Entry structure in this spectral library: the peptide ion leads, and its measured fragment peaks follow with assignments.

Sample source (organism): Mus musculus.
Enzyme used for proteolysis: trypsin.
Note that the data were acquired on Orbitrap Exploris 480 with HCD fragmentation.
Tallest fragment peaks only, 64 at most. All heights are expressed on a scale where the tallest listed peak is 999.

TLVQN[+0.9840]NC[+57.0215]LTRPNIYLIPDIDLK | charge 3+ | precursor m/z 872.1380
[117.102,76] [120.081,103] [129.102,73](y1-H2O+) [136.076,114](imm Y) [147.113,113](y1+)
[187.144,999](a2+) [187.165,45] [215.139,842](b2+) [228.135,170](internal VQ) [253.903,44]
[260.198,295](y2+) [314.206,174](b3+) [358.140,44](internal QN[+0.9840]N) [375.224,63](y3+) [441.199,142](internal PDID)
[488.308,113](y4+) [554.276,54] [572.598,52] [599.275,45] [682.361,44]
[700.390,715](y6+) [744.872,72] [761.734,113] [762.064,208] [767.736,57](y19+++)
[768.075,96](y19+++ iso1) [785.449,78](y13++) [789.080,69] [794.899,44] [813.473,139](y7+)
[835.973,124](y14++) [836.486,80] [836.959,49] [892.522,64](y15++) [926.560,72](y8+)
[972.537,104](y16++) [973.030,183] [1029.561,150](y17++) [1030.547,129] [1031.034,54]
[1078.556,71](y18-NH3++) [1079.037,48] [1087.082,609](y18++) [1087.569,801] [1088.546,178]
[1090.616,54] [1142.106,58](y19-H2O++) [1142.607,260] [1143.584,165] [1144.070,49]
[1151.100,387](y19++) [1192.146,57] [1195.586,56] [1200.646,256](y20++) [1201.133,370]
[1358.692,47] [1473.750,138] [1601.817,73] [1602.802,91] [1603.846,66]
[1700.877,84] [1914.958,52] [2535.650,49] [2689.812,49]
Certainty: 0.95

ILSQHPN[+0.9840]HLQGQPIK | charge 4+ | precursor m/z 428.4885
[110.071,176](imm H) [120.081,126] [129.102,135](y1-H2O+) [130.086,102](y1-NH3+) [136.076,47]
[144.048,41] [147.113,194](y1+) [157.134,44] [173.128,67] [183.150,47]
[185.165,529] [199.181,183](a2+) [201.124,61] [213.160,307] [216.099,49]
[217.137,35] [221.129,278] [227.176,45](b2+) [235.058,44] [244.166,53]
[249.125,84] [267.030,67] [297.120,42] [315.131,41] [325.115,56]
[335.148,35](internal SQH-H2O) [341.219,249] [343.126,45] [350.148,36](internal HPN[+0.9840]) [353.157,89](internal SQH)
[357.250,74](y3+) [379.242,55] [380.206,34] [408.195,49] [423.895,67](y11+++)
[460.770,69](y8++) [460.909,47] [461.249,54] [495.593,195](y13+++) [497.316,47]
[515.282,184] [518.299,38] [527.285,55] [533.288,179](y14+++) [542.337,62](y5+)
[558.302,46](y10-NH3++) [564.765,82] [566.810,268](y10++) [608.309,36] [610.405,358]
[612.307,34] [621.304,105] [626.836,36] [628.320,39] [635.341,113](y11++)
[646.324,999] [670.391,68](y6+) [742.888,39](y13++) [743.390,57](y13++ iso1) [757.478,63]
[759.408,268] [776.368,39] [783.473,64](y7+) [920.544,34]
Certainty: 0.95

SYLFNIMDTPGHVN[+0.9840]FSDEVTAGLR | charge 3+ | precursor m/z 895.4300
[110.072,104](imm H) [120.081,166](imm F) [125.022,63] [136.076,117](imm Y) [175.119,77](y1+)
[223.108,668](a2+) [228.134,84](internal NI) [233.164,111] [251.103,999](b2+) [262.119,173](internal FN)
[303.731,59] [364.186,486](b3+) [375.202,174](internal LFN) [391.210,86](internal PGHV) [413.745,59]
[463.150,62] [511.260,79](b4+) [517.309,103](y5+) [541.042,59] [580.278,68]
[608.276,198](b5-NH3+) [625.295,71](b5+) [639.256,59] [704.333,62] [721.348,56](b6-NH3+)
[723.358,149](y13++) [738.358,100](b13++) [745.422,94](y7+) [752.377,76] [800.398,596](y15++)
[850.921,428](y16++) [857.521,75] [899.433,98](y17-H2O++) [908.429,255](y17++) [947.480,113](y9+)
[964.946,157](y18-H2O++) [973.952,775](y18++) [1030.505,134](y19++) [1030.988,245] [1079.001,97](y20-NH3++)
[1087.524,411](y20++) [1094.543,392](y10+) [1152.550,86](y21-NH3++) [1161.049,429](y21++) [1209.075,99](y22-NH3++)
[1209.571,509](y11+) [1218.080,157] [1308.632,331](y12+) [1599.789,202](y15+) [1732.687,70]
Certainty: 0.99

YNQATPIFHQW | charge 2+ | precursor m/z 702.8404
[110.071,157](imm H) [120.081,232](imm F) [127.087,64] [129.102,94] [136.076,864](imm Y)
[147.113,65] [155.081,77] [159.092,79](imm W) [175.119,98] [185.166,108]
[187.144,448] [199.073,56] [200.103,78](internal QA) [213.160,75] [215.140,134]
[225.099,77] [233.092,145] [243.109,226](internal NQ) [250.119,97](a2+) [261.089,126](b2-NH3+)
[266.125,101](internal HQ) [278.115,321](b2+) [295.140,99] [296.137,76] [300.119,93]
[314.146,74](internal NQA) [315.145,85](y2-H2O+) [333.157,99](y2+) [389.147,160](b3-NH3+) [395.205,59]
[406.173,189](b3+) [414.214,76](y6++) [460.181,65](b4-NH3+) [470.215,272](y3+) [477.210,97](b4+)
[495.271,138](internal PIFH) [501.272,149] [529.273,344] [544.209,59] [555.281,79](y9-H2O++)
[617.286,172](y4+) [623.329,190](internal PIFHQ) [625.310,66] [667.354,70] [724.373,63]
[726.374,73] [743.346,77] [777.397,66] [795.420,125] [809.404,58]
[827.421,999](y6+) [848.431,89] [928.469,460](y7+) [970.463,61] [981.500,84](y8-H2O+)
[999.505,234](y8+) [1001.533,242] [1032.439,75] [1079.543,56] [1110.556,152]
[1127.569,116](y9+) [1181.669,76] [1191.585,292] [1192.609,66]
Certainty: 0.99

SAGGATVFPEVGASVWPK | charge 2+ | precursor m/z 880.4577
[110.071,33] [118.843,49] [120.081,115](imm F) [129.102,56](y1-H2O+) [131.082,32](a2+)
[133.043,38] [135.183,37] [136.075,56] [147.113,40](y1+) [159.076,46](b2+)
[201.123,44](internal TV) [216.099,32](b3+) [229.118,45](internal EV) [230.115,34](internal GAT) [244.166,134](y2+)
[255.109,34](b4-H2O+) [269.125,46] [273.119,37](b4+) [274.188,32] [316.161,45](a5+)
[326.147,64](b5-H2O+) [344.156,90](b5+) [368.193,53] [392.156,69] [398.204,52]
[409.182,133] [427.195,197](b6-H2O+) [430.247,126](y3+) [445.201,86](b6+) [454.231,43](internal PEVGA)
[455.224,66] [471.243,34] [498.265,60] [508.251,110] [516.279,33](a7+)
[526.262,239](b7-H2O+) [535.288,72](y10++) [544.276,88](b7+) [574.258,40] [608.821,54](y11++)
[616.342,39](y5+) [622.313,40] [655.317,34] [673.335,86](b8-H2O+) [691.340,58](b8+)
[744.402,82](y7+) [769.377,34] [787.391,45] [826.412,93] [843.460,74](y8+)
[896.391,69] [932.466,33] [972.506,34](y9+) [973.475,69] [974.465,38]
[1069.570,999](y10+) [1071.559,56] [1175.556,97] [1216.639,800](y11+) [1288.632,43]
[1315.703,191](y12+) [1316.722,113] [1416.751,164](y13+) [1418.707,43]
Certainty: 0.99